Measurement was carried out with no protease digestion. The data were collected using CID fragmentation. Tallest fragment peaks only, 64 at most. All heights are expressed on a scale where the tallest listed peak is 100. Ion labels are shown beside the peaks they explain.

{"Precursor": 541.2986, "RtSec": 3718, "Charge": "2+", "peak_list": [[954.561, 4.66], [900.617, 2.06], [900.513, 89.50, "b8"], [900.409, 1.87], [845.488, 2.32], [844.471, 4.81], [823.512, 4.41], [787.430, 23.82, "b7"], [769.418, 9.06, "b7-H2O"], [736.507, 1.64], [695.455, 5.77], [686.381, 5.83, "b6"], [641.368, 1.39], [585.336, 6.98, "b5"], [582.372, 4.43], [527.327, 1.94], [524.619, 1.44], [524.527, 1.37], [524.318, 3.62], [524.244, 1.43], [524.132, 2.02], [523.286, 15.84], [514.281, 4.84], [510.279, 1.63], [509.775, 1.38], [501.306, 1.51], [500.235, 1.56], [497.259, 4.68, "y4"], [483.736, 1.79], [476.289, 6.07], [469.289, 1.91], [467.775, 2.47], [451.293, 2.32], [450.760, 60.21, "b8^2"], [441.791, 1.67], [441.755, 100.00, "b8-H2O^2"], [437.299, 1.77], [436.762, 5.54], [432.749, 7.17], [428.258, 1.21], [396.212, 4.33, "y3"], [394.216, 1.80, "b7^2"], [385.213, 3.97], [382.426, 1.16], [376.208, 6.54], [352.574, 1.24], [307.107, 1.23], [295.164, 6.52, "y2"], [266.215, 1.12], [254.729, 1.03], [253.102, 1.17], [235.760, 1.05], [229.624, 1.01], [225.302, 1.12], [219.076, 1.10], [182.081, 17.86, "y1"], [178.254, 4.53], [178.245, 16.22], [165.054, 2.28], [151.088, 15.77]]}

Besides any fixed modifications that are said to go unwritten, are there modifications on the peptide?
No, none.

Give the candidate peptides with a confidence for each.
#1 RLDSLTTLY (prob. 99%)